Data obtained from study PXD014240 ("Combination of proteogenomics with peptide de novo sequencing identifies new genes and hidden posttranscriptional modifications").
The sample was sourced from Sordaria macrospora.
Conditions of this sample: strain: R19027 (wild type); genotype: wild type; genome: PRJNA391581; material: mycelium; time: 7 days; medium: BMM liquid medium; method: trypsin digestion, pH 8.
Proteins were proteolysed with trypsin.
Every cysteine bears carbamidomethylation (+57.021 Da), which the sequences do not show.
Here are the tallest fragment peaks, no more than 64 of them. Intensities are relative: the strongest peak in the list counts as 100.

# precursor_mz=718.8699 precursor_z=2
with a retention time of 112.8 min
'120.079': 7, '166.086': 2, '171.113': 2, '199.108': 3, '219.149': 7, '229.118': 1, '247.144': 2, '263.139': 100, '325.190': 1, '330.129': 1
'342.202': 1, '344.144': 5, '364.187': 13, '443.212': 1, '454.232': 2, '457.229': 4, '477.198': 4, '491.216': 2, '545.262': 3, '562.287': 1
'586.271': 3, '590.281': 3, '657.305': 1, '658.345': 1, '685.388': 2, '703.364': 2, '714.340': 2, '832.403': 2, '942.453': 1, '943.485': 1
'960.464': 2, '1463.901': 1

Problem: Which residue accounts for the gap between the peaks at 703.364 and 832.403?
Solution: The step is 129.039; glutamate (E) has residue mass 129.043 and matches it.

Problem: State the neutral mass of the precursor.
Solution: The m/z less the proton mass (1.00728), all multiplied by 2, is 1435.725 Da.

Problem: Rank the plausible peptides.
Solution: {"FVDDLLEAGITPF": "very strong"}

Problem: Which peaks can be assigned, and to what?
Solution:
imm F: 120.079
y1: 166.086
int(GI): 171.113
int(TP): 199.108
a2: 219.149
int(DL): 229.118
b2: 247.144
y2: 263.139
int(VDD): 330.129
int(DLL): 342.202
int(DDL): 344.144
y3: 364.187
int(VDDL): 443.212
int(DDLL): 457.229
b4: 477.198
a5: 562.287
b5: 590.281
b6: 703.364
b7: 832.403
b9-H2O: 942.453
b9: 960.464

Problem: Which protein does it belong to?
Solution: beta-glucosidase (SMACR_02293, A0A8S8ZHS7), residues 103 to 115.

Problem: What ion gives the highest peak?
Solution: m/z 263.139 is assigned as y2, that is, the last 2 residues (PF), charge 1+.